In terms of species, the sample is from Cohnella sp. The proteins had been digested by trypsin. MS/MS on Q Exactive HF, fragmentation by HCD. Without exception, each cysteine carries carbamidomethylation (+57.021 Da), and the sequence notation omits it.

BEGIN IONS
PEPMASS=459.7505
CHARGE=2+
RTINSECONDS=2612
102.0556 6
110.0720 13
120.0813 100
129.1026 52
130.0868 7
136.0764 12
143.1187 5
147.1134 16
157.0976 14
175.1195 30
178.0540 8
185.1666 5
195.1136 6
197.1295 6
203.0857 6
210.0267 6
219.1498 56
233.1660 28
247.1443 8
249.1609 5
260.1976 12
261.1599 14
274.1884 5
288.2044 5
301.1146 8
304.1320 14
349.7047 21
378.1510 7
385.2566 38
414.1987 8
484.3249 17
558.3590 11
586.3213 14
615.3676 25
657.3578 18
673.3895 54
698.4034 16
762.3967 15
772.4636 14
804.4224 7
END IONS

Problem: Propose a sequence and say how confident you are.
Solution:
1. GVM(ox)MVPLR [secure]

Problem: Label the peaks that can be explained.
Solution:
  129.1026 a2
  385.2566 y3
  175.1195 y1
  615.3676 y5
  484.3249 y4
  698.4034 y6-CH4SO
  762.3967 y6
  304.1320 b3
  157.0976 b2
  378.1510 internal VM(ox)M
  288.2044 y2